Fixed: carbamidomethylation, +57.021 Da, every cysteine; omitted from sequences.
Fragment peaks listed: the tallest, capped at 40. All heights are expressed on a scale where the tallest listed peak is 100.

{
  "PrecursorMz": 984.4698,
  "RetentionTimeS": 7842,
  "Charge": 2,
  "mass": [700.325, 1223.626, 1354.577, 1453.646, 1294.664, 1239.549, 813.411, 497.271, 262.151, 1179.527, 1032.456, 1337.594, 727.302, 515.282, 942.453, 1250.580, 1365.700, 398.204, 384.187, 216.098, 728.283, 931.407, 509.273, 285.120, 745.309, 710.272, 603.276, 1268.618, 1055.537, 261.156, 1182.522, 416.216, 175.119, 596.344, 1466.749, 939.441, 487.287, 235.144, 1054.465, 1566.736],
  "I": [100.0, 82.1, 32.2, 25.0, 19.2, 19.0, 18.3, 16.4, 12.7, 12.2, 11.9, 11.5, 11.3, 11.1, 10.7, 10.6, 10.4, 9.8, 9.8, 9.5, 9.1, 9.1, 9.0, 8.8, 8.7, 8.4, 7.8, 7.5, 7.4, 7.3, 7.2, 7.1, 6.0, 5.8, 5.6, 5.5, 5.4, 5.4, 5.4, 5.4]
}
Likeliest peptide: VSGGTIVDGGADDDSLTFNK
Confidence: 90%
PTMs: none | Elemental formula: C82H130N22O34 | Precursor mass error: +6.6 ppm | Matched intensity: 30% | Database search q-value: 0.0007
Fragment ions: 216.098 is int GGT | 261.156 is y2 | 384.187 is b5-H2O | 487.287 is a6 | 497.271 is b6-H2O | 509.273 is y4 | 515.282 is b6 | 596.344 is b7-H2O | 939.441 is y8 | 1054.465 is y9 | 1182.522 is y11 | 1239.549 is y12 | 1354.577 is y13 | 1453.646 is y14 | 1566.736 is y15

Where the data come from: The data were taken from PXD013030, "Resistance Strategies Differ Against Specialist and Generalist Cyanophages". Experimental condition: organism: Synechococcus; treatment: cyanophage infection. The sample was digested using trypsin. Spectra from Q Exactive, fragmentation method HCD.